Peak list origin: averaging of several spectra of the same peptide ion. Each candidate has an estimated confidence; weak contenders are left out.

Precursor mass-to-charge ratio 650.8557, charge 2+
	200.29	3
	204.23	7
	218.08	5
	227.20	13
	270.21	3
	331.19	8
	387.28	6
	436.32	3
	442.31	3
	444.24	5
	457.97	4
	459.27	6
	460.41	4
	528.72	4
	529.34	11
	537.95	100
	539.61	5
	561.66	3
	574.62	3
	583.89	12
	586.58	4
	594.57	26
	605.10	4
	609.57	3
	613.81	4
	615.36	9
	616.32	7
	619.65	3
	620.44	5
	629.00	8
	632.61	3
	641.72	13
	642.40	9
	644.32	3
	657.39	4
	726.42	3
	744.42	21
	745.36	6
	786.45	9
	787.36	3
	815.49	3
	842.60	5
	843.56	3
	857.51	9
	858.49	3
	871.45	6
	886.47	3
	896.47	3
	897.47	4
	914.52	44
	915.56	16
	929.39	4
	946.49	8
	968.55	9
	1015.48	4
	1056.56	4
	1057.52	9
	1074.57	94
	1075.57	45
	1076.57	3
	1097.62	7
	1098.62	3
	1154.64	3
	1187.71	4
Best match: LIC[Carbamidomethyl]GIERPSAGK
Confidence in the match: confident, 99%
Modifications: carbamidomethylation on C3
Monoisotopic mass: 1299.6969 Da
Order not shown by the fragments: P8-A10
Annotated peaks: 204.23 -> y2, 227.20 -> b2, 387.28 -> b3, 442.31 -> y5-NH3, 444.24 -> b4, 459.27 -> y5, 529.34 -> a5, 537.95 -> y10²⁺, 594.57 -> y11²⁺, 615.36 -> y6, 641.72 -> p-H2O²⁺, 726.42 -> y7-H2O, 744.42 -> y7, 745.36 -> y7 M+1, 842.60 -> b7, 843.56 -> b7 M+1, 857.51 -> y8, 858.49 -> y8 M+1, 896.47 -> y9-H2O, 897.47 -> y9-NH3, 914.52 -> y9, 915.56 -> y9 M+1, 1056.56 -> y10-H2O, 1057.52 -> y10-NH3, 1074.57 -> y10, 1075.57 -> y10 M+1, 1097.62 -> b10, 1098.62 -> b10 M+1, 1154.64 -> b11, 1187.71 -> y11

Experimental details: The analysed material came from Escherichia coli. The experiment used HCD for fragmentation. MS2 resolution: low (0.5 m/z tolerance).